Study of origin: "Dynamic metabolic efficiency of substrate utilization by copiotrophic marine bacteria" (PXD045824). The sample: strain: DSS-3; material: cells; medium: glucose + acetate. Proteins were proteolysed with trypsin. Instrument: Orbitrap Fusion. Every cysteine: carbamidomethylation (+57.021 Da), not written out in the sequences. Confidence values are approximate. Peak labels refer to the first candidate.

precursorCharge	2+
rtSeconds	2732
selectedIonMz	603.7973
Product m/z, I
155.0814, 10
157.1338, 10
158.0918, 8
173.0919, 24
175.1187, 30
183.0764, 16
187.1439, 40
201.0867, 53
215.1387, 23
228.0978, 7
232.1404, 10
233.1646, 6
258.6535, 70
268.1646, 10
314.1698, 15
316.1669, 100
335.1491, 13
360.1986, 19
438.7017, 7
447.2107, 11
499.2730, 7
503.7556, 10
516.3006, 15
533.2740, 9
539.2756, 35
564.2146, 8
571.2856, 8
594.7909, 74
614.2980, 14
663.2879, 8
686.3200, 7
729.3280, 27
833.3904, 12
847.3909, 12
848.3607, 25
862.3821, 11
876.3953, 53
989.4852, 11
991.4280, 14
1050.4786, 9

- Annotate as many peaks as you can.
  175.1187 y1, 232.1404 y2, 360.1986 y3, 516.3006 y4, 316.1669 y5^2, 447.2107 y7^2, 503.7556 y8^2, 539.2756 y9^2, 201.0867 b2, 314.1698 b3, 847.3909 b7, 158.0918 y1-NH3, 499.2730 y4-NH3, 614.2980 y5-NH3, 729.3280 y6-NH3, 876.3953 y7-NH3, 438.7017 y7-NH3^2, 989.4852 y8-NH3, 183.0764 b2-H2O, 173.0919 a2, 594.7909 prec-H2O^2

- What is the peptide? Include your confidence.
  - EAIFDDRQGR	confident
Probably mixed in: TLEAQVNDCR [z=2] - 215.1387 b2, 335.1491 y2, 564.2146 y4, 663.2879 y5, 862.3821 y7, 991.4280 y8